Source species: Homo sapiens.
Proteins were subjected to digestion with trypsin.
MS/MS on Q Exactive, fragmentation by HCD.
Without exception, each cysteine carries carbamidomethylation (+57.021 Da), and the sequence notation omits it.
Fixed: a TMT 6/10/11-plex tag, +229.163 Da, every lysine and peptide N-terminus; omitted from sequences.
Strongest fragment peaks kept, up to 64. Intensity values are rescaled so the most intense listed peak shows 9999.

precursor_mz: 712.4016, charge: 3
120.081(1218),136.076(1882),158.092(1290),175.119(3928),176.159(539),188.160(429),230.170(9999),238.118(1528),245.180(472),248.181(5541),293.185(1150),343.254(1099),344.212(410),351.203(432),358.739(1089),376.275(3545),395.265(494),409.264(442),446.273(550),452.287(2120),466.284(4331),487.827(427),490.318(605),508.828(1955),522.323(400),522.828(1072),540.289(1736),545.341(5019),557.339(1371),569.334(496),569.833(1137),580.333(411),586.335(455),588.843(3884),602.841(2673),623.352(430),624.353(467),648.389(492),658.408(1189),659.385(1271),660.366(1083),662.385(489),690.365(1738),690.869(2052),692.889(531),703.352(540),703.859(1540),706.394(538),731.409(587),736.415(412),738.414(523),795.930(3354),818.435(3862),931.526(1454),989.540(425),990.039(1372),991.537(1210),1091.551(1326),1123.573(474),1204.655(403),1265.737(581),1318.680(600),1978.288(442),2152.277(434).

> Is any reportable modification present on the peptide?
Nope.

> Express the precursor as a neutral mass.
Mass (neutral) 2134.183 Da, computed as (m/z − 1.00728) × 3.

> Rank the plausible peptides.
1. KETNLCLSADVSLAR (confidence 99%)

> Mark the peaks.
158.092 → y1-NH3
175.119 → y1
230.170 → intact tag
358.739 → b2^2
409.264 → b3^2
446.273 → y4
466.284 → b4^2
522.828 → b5^2
545.341 → y5
602.841 → b6^2
659.385 → b7^2
660.366 → y6
706.394 → prec-H2O^3
731.409 → y7
738.414 → b9^2
795.930 → b10^2
818.435 → y8
931.526 → y9
1091.551 → y10
1318.680 → y12

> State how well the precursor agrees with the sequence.
The theoretical m/z is 712.4013, which gives an error of +0.4 ppm.

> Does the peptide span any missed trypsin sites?
Missed after K1; count 1.

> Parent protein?
Uridine 5'-monophosphate synthase (UMPS, P11172), residues 250 to 264.

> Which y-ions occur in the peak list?
y1, y4, y5, y6, y7, y8, y9, y10 and y12.